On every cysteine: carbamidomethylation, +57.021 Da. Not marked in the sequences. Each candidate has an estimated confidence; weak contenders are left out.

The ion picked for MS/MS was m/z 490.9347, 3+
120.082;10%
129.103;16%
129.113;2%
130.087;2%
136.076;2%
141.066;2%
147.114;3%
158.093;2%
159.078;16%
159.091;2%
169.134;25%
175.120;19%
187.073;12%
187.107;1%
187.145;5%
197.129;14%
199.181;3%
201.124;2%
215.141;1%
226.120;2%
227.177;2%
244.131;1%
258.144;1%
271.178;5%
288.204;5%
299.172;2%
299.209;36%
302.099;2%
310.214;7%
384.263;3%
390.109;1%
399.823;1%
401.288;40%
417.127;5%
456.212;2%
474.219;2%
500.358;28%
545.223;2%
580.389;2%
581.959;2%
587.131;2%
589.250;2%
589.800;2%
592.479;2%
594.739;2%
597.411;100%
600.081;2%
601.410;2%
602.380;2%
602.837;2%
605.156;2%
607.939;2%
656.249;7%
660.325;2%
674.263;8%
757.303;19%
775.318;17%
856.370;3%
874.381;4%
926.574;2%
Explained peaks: y1 +R = 175.120; y2 +L = 288.204; y3 +L = 401.288; y4 +V = 500.358; y5 +P = 597.411; y5++ = 299.209; y8 +ETV = 926.574; b2 +DA = 187.073; b3 +D = 302.099; b4 +D = 417.127; b5 +K = 545.223; b6 +E = 674.263; b7 +T = 775.318; b8 +V = 874.381; y1-NH3 = 158.093; y2-NH3 = 271.178; y3-NH3 = 384.263; y5-NH3 = 580.389; b6-H2O = 656.249; b7-H2O = 757.303; b8-H2O = 856.370; a2 = 159.078; VP-CO internal = 169.134; VP internal = 197.129; LL-CO internal = 199.181; TV internal = 201.124; LL internal = 227.177; DK internal = 244.131; KE internal = 258.144; PVL internal = 310.214; DKET internal = 474.219; immonium R = 129.113
Best match: DADDKETVPVLLR
Estimated probability: 99%
Mods: none | Precursor error: +6.6 ppm | Bond coverage: 11 of 12

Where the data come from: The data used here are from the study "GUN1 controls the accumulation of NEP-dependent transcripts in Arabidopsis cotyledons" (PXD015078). Sample species: Arabidopsis thaliana. Conditions of this sample: strain: Col-0; genotype: wild type; material: seedlings (cotyledons); treatment: lincomycin; time: 6 days after sowing; extract: soluble protein fraction. Proteolytic enzyme: trypsin. The data come from Q Exactive.